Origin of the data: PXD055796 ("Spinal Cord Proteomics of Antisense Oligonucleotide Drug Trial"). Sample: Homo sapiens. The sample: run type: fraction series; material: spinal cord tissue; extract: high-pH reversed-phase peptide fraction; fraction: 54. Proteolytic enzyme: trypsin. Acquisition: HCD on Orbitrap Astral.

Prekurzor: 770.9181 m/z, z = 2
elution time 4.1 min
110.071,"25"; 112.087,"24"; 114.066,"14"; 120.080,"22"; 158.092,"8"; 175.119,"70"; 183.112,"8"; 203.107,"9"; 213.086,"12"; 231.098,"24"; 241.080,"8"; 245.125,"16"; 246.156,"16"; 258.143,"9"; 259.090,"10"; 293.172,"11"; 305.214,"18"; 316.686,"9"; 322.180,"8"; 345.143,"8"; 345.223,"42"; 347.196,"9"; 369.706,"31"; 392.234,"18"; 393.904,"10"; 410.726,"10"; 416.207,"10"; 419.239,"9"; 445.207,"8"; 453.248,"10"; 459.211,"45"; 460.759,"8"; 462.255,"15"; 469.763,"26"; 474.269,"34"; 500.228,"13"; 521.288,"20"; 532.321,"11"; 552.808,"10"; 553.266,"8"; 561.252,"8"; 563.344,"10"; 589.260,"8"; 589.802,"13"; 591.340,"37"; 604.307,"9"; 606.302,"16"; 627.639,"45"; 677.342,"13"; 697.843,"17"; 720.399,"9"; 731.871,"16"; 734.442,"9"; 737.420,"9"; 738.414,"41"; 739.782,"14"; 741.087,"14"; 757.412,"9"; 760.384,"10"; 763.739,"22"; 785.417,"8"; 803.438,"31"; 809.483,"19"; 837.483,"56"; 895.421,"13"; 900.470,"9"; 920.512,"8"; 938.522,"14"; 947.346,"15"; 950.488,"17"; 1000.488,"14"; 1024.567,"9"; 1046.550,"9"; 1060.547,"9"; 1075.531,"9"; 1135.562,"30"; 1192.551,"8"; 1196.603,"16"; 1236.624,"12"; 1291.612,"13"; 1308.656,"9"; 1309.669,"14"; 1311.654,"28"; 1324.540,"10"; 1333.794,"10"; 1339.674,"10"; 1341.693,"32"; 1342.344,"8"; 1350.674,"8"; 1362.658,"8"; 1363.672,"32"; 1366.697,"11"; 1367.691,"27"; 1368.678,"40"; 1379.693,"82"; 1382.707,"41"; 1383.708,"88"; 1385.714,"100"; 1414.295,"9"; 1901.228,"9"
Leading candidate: (+304.21)-TGQFVTEEVAR (secure)
PTMs: a TMTpro tag on the N-terminus; Matched intensity: 29%; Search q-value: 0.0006; Source protein: Saccharopine dehydrogenase-like oxidoreductase (SCCPDH, Q8NBX0); Taxon: Homo sapiens; Measured neutral mass: 1539.822 Da; Residues the ladder does not order: G2-Q3
What each peak is:
m/z 112.087: imm(R-NH3)
m/z 120.080: imm(F)
m/z 158.092: y1-NH3
m/z 175.119: y1
m/z 246.156: y2
m/z 305.214: whole tag
m/z 345.223: y3
m/z 474.269: y4
m/z 563.344: a3
m/z 591.340: b3
m/z 720.399: b4-H2O
m/z 738.414: b4
m/z 785.417: y7-H2O
m/z 803.438: y7
m/z 809.483: a5
m/z 837.483: b5
m/z 920.512: b6-H2O
m/z 938.522: b6
m/z 950.488: y8
m/z 1060.547: y9-H2O
m/z 1135.562: y10
m/z 1196.603: b8
m/z 1366.697: b10